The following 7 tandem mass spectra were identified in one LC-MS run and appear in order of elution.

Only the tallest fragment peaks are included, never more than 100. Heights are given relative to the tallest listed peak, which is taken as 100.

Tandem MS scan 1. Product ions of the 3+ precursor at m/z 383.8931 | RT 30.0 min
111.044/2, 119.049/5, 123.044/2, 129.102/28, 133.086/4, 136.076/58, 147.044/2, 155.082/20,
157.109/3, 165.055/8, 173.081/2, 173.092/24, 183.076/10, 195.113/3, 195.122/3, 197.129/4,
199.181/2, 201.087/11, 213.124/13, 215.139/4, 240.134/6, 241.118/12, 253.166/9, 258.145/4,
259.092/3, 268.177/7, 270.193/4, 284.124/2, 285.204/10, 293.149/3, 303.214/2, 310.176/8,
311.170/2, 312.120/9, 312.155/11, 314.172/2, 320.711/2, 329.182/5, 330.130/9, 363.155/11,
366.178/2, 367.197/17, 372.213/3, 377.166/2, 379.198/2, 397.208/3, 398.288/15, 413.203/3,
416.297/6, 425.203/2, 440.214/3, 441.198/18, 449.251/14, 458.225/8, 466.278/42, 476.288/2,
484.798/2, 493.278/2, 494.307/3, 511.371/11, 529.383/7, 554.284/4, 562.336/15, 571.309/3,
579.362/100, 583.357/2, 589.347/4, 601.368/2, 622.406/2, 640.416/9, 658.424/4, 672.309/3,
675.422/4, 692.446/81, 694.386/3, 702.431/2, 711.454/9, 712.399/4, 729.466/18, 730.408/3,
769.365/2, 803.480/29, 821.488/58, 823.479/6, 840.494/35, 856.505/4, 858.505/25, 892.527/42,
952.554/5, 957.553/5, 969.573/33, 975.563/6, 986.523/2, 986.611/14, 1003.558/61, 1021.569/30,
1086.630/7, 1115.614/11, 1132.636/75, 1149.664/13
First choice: KEYAEIIRK [high]
Calculated mass: 1148.6554 Da
Intensity explained: 29%
From protein: Ubiquitin-conjugating enzyme E2 R2 (UBE2R2, Q712K3)
Ion assignments:
  303.214 y_2 +RK
  416.297 y_3 +I
  529.383 y_4 +I
  658.424 y_5 +E
  729.466 y_6 +A
  892.527 y_7 +Y
  1021.569 y_8 +E
  258.145 b_2 +KE
  1003.558 b_8
  129.102 y_1-H2O
  285.204 y_2-H2O
  398.288 y_3-H2O
  511.371 y_4-H2O
  640.416 y_5-H2O
  320.711 y_5-H2O^2
  711.454 y_6-H2O
  240.134 b_2-H2O
  241.118 b_2-NH3
  986.523 b_8-NH3
  493.278 b_8-H2O^2
  975.563 a_8
  1149.664 p
  314.172 int AEI
  136.076 imm. Y

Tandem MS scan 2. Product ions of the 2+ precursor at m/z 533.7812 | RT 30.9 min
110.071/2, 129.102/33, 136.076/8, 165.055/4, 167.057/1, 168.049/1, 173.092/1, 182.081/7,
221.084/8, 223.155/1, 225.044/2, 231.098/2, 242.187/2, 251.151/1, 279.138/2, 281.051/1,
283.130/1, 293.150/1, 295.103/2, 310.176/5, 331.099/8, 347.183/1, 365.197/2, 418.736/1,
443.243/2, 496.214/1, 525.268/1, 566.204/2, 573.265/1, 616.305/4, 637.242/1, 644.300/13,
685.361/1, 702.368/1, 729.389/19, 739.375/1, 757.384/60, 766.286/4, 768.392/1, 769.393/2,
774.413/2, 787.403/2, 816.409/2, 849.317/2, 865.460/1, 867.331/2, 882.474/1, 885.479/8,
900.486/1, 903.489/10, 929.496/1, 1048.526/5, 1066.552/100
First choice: TEREGALKY [high]
Calculated mass: 1065.5455 Da
Intensity explained: 66%
From protein: Arf-GAP with dual PH domain-containing protein 1 (ADAP1, O75689)
Ion assignments:
  182.081 y_1 +Y
  310.176 y_2 +K
  418.736 y_7^2
  231.098 b_2 +TE
  573.265 b_5 +REG
  644.300 b_6 +A
  757.384 b_7 +L
  885.479 b_8 +K
  443.243 b_8^2
  293.150 y_2-NH3
  739.375 b_7-H2O
  616.305 a_6
  729.389 a_7
  525.268 p-NH3^2
  1066.552 p
  136.076 imm. Y

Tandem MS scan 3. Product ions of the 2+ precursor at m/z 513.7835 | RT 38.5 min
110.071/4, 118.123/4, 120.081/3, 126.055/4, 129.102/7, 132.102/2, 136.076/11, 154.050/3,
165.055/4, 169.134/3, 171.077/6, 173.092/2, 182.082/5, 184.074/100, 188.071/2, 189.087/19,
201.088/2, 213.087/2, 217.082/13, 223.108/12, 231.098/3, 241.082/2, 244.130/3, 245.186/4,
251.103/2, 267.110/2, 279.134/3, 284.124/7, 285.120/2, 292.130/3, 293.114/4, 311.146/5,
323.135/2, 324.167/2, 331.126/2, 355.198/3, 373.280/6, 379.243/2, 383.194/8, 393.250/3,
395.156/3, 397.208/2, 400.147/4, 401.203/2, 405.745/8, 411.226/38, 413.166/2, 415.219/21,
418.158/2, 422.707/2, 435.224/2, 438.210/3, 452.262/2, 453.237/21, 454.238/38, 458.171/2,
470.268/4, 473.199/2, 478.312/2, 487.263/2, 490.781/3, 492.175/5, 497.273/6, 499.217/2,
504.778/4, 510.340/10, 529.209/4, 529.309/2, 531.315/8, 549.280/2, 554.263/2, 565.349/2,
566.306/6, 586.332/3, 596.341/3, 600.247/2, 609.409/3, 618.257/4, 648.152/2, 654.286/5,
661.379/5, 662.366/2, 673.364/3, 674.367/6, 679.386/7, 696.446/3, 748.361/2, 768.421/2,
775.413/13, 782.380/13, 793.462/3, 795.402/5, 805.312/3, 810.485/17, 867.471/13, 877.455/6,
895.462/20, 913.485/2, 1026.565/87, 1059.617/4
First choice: SENSVHKLL [high]
Calculated mass: 1025.5506 Da
Intensity explained: 36%
From protein: Cleavage and polyadenylation specificity factor subunit 7 (CPSF7, Q8N684)
Ion assignments:
  132.102 y_1 +L
  245.186 y_2 +L
  373.280 y_3 +K
  510.340 y_4 +H
  609.409 y_5 +V
  696.446 y_6 +S
  810.485 y_7 +N
  405.745 y_7^2
  470.268 y_8^2 +E
  217.082 b_2 +SE
  331.126 b_3 +N
  418.158 b_4 +S
  654.286 b_6 +VH
  782.380 b_7 +K
  895.462 b_8 +L
  793.462 y_7-NH3
  400.147 b_4-H2O
  499.217 b_5-H2O
  877.455 b_8-H2O
  189.087 a_2
  867.471 a_8
  504.778 p-H2O^2
  1026.565 p
  324.167 int SVH
  379.243 int HKL
  438.210 int NSVH
  452.262 int SVHK
  478.312 int VHKL
  110.071 imm. H

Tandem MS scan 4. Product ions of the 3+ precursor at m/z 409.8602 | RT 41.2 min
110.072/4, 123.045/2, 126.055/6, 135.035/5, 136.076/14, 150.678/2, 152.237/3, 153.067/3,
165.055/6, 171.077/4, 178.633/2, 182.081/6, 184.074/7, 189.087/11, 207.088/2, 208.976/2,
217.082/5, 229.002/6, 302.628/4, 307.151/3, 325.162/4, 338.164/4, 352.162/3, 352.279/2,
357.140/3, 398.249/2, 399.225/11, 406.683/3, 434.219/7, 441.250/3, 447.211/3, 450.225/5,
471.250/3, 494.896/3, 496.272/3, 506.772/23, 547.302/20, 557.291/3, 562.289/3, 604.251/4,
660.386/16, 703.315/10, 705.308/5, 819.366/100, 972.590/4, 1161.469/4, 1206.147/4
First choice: AEHHEVLTEY [fairly high]
Calculated mass: 1226.5568 Da
Intensity explained: 14%
From protein: Queuine tRNA-ribosyltransferase accessory subunit 2 (QTRT2, Q9H974)
Ion assignments:
  182.081 y_1 +Y
  604.251 b_5
  302.628 b_5^2
  703.315 b_6 +V
  352.162 b_6^2
  450.225 b_8-H2O^2
  110.072 imm. H
  136.076 imm. Y

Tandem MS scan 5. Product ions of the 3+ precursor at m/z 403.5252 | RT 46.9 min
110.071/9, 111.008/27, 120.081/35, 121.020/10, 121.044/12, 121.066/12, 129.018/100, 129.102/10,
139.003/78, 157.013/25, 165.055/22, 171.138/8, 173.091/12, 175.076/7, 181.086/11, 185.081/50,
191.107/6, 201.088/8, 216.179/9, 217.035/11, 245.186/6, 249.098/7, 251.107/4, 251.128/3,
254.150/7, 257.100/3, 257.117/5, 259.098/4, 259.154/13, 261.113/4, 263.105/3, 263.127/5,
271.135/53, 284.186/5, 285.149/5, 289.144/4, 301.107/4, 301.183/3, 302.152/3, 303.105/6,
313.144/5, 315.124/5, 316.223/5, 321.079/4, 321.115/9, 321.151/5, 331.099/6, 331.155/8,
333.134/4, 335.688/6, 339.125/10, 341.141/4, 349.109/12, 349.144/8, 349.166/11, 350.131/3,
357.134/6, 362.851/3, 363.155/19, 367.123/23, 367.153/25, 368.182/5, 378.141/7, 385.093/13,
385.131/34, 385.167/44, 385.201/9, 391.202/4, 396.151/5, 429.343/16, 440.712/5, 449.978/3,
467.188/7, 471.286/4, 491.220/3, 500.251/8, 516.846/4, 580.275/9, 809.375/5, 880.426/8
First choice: AEEHLKGDFY [fairly high]
Calculated mass: 1207.5510 Da
Intensity explained: 10%
From protein: Protein SON (SON, P18583)
Ion assignments:
  201.088 b_2 +AE
  467.188 b_4 +EH
  580.275 b_5 +L
  880.426 b_8 +KGD
  440.712 b_8^2
  173.091 a_2
  110.071 imm. H
  120.081 imm. F

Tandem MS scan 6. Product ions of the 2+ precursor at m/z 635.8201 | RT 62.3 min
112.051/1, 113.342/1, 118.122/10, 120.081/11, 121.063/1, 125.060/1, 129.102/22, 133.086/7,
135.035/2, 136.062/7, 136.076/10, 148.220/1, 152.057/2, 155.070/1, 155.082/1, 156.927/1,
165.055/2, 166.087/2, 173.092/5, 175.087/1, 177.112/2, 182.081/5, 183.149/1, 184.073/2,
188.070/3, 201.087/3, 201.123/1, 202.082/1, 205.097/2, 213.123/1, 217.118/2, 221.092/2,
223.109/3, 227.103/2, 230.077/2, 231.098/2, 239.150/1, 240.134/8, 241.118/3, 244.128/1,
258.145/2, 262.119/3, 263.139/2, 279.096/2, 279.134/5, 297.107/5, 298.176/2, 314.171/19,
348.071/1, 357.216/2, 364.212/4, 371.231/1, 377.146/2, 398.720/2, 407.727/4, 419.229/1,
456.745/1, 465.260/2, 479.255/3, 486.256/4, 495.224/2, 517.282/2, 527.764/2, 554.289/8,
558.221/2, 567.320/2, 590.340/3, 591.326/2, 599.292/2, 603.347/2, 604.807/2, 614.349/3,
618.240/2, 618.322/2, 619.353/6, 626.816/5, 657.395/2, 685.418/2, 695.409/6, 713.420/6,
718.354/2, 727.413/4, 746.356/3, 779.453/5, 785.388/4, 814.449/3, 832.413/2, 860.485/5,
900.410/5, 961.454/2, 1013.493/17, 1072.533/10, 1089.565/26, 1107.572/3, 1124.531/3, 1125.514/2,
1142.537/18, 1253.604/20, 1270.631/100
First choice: KELDKVFNDY [high]
Calculated mass: 1269.6241 Da
Intensity explained: 54%
From protein: Endothelin-converting enzyme 1 (ECE1, P42892)
Ion assignments:
  182.081 y_1 +Y
  297.107 y_2 +D
  558.221 y_4 +FN
  785.388 y_6 +KV
  900.410 y_7 +D
  1013.493 y_8 +L
  1142.537 y_9 +E
  258.145 b_2 +KE
  371.231 b_3 +L
  486.256 b_4 +D
  614.349 b_5 +K
  713.420 b_6 +V
  357.216 b_6^2
  860.485 b_7 +F
  1089.565 b_9 +ND
  279.096 y_2-H2O
  1124.531 y_9-H2O
  1125.514 y_9-NH3
  240.134 b_2-H2O
  241.118 b_2-NH3
  695.409 b_6-H2O
  479.255 b_8-NH3^2
  1072.533 b_9-NH3
  626.816 p-H2O^2
  1270.631 p
  377.146 int FND
  120.081 imm. F
  136.076 imm. Y

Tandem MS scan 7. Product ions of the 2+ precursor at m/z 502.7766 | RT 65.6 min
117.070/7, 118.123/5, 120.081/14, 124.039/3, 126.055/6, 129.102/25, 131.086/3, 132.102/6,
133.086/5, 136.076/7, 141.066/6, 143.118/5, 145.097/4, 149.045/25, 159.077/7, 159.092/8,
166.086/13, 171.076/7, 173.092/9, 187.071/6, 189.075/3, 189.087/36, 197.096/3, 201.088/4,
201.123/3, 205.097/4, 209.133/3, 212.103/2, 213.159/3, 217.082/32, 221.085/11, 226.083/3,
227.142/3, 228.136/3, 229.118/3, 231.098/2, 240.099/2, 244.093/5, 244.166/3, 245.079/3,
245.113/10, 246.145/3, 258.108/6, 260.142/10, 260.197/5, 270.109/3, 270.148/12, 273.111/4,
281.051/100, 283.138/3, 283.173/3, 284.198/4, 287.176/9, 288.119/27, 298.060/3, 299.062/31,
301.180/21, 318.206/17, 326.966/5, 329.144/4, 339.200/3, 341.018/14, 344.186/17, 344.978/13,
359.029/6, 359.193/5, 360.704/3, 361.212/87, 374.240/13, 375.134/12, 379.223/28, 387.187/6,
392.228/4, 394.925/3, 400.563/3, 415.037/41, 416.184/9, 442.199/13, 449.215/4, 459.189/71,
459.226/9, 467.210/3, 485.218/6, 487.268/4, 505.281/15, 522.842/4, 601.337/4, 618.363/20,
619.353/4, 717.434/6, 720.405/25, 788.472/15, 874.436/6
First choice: SEAVIMKNL [high]
Calculated mass: 1003.5372 Da
Intensity explained: 19%
From protein: Protein-tyrosine kinase 2-beta (PTK2B, Q14289)
Ion assignments:
  132.102 y_1 +L
  246.145 y_2 +N
  374.240 y_3 +K
  505.281 y_4 +M
  618.363 y_5 +I
  717.434 y_6 +V
  788.472 y_7 +A
  217.082 b_2 +SE
  288.119 b_3 +A
  387.187 b_4 +V
  228.136 y_2-H2O
  229.118 y_2-NH3
  487.268 y_4-H2O
  601.337 y_5-NH3
  270.109 b_3-H2O
  189.087 a_2
  359.193 a_4

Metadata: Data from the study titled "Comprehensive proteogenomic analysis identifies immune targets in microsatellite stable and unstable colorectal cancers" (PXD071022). Organism(s): Homo sapiens. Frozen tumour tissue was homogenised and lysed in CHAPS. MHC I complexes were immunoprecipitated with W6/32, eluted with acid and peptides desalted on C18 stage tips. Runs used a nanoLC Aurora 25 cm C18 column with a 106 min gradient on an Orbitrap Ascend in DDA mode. Sample conditions: material: primary tumor tissue (sigmoid colon); clinical group: colon adenocarcinoma; extract: HLA class I peptides (W6/32 immunoprecipitation). Digestion: none; peptides measured without protease treatment. Mass spectrometer used: Orbitrap Ascend.